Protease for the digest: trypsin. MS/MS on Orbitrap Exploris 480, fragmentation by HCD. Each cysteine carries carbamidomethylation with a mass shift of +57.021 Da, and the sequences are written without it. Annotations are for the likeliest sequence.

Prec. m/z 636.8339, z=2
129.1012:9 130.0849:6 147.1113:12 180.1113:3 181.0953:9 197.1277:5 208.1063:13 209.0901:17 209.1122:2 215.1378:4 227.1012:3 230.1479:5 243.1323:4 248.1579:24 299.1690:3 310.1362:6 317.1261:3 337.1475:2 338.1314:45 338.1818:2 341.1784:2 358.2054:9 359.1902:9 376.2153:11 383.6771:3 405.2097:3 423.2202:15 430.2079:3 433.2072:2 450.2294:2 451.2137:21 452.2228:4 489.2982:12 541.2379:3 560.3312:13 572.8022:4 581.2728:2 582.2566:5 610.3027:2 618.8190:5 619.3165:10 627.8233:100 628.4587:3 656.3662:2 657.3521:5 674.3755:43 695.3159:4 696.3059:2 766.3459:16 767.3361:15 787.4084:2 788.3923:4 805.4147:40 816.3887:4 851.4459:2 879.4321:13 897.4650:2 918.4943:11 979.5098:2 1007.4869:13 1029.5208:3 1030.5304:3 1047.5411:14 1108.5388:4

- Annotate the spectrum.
  * 147.1113 = y1 +K
* 248.1579 = y2 +T
* 376.2153 = y3 +Q
* 489.2982 = y4 +L
* 560.3312 = y5 +A
* 674.3755 = y6 +N
* 805.4147 = y7 +M
* 918.4943 = y8 +L
* 1047.5411 = y9 +E
* 572.8022 = y10 2+ +P
* 129.1012 = y1-H2O
* 130.0849 = y1-NH3
* 230.1479 = y2-H2O
* 358.2054 = y3-H2O
* 359.1902 = y3-NH3
* 656.3662 = y6-H2O
* 657.3521 = y6-NH3
* 787.4084 = y7-H2O
* 788.3923 = y7-NH3
* 1029.5208 = y9-H2O
* 208.1063 = b2-H2O
* 209.0901 = b2-NH3
* 337.1475 = b3-H2O
* 338.1314 = b3-NH3
* 450.2294 = b4-H2O
* 451.2137 = b4-NH3
* 581.2728 = b5-H2O
* 582.2566 = b5-NH3
* 695.3159 = b6-H2O
* 766.3459 = b7-H2O
* 767.3361 = b7-NH3
* 879.4321 = b8-H2O
* 1007.4869 = b9-H2O
* 1108.5388 = b10-H2O
* 627.8233 = parent-H2O 2+
* 215.1378 = internal-EL-CO
* 227.1012 = internal-PE
* 243.1323 = internal-EL
* 299.1690 = internal-NAL
* 317.1261 = internal-MNA
* 430.2079 = internal-LMNA
* 209.1122 = b2-H2O M+1
* 1030.5304 = y9-H2O M+1

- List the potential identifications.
  QPELMNALQTK - 99%

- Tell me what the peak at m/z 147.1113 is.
  The ion at m/z 147.1113 is y1, corresponding to the last residue (K), charge 1+.